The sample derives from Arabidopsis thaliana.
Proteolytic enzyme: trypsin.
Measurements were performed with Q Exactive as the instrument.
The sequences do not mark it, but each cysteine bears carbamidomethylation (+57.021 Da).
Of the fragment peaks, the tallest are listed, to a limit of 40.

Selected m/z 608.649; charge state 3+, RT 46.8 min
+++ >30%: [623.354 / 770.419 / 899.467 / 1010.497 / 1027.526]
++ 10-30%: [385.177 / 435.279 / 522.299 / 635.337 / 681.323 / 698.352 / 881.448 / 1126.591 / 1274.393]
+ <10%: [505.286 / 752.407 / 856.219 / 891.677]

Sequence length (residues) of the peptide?
Residues: 16.

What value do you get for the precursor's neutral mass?
Applying (m/z − 1.00728) × 3 yields 1822.925 Da.

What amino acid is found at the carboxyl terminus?
Arginine, symbol R.

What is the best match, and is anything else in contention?
AQNALAEVQEFTSFLR
Match probability: 99%

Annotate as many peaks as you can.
{"385.177": "b4", "435.279": "y3", "505.286": "y4-NH3", "522.299": "y4", "623.354": "y5", "681.323": "b7-NH3", "698.352": "b7", "752.407": "y6-H2O", "770.419": "y6", "881.448": "y7-H2O", "899.467": "y7", "1010.497": "y8-NH3", "1027.526": "y8", "1126.591": "y9"}